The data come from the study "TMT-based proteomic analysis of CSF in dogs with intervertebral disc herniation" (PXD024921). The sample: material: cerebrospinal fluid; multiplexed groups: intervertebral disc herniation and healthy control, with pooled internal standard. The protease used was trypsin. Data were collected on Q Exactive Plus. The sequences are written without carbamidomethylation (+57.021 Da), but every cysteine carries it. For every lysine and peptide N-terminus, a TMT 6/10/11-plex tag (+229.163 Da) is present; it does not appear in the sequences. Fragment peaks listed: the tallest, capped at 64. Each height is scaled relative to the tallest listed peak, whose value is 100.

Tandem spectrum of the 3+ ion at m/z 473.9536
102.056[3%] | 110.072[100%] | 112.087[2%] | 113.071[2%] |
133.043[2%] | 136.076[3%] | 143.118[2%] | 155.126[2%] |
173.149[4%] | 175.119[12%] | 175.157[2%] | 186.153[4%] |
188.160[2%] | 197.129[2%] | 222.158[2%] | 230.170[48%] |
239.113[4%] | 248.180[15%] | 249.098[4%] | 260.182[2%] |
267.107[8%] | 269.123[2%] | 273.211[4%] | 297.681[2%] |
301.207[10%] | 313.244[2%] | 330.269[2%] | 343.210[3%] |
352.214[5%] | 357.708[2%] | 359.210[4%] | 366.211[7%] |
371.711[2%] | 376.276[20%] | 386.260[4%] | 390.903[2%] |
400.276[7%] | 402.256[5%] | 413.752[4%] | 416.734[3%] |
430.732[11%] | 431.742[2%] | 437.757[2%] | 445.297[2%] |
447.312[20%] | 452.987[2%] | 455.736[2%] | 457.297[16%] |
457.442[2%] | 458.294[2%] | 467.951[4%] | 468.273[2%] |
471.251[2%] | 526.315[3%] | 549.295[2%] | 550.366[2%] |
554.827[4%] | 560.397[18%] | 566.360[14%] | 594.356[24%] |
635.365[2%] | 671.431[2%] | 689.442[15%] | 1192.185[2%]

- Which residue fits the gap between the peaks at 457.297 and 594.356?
  Here the gap is 137.059, a match for histidine (H) with its residue mass of 137.059.

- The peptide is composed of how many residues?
  The peptide has 9 residues.

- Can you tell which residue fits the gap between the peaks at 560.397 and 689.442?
  The gap comes to 129.045. The residue that fits is glutamate (E), residue mass 129.043.

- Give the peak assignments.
  376.28 = y1 +K; 447.31 = y2 +A; 560.40 = y3 +I; 689.44 = y4 +E; 413.75 = y5 2+ +H; 301.21 = b1 +A; 400.28 = b2 +V; 457.30 = b3 +G; 594.36 = b4 +H; 297.68 = b4 2+; 366.21 = b5 2+ +H; 430.73 = b6 2+ +E; 671.43 = y4-H2O; 273.21 = a1; 566.36 = a4; 467.95 = precursor-H2O 3+; 239.11 = internal HE-CO; 249.10 = internal HE-H2O; 267.11 = internal HE; 102.06 = Imm-E; 110.07 = Imm-H; 230.17 = cleaved tag

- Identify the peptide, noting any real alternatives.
  AVGHHEIAK, very strong

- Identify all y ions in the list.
  y1, y2, y3, y4 and y5.

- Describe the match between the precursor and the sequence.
  Calculation gives m/z 473.9539, hence an error of -0.7 ppm.

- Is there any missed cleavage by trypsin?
  Zero.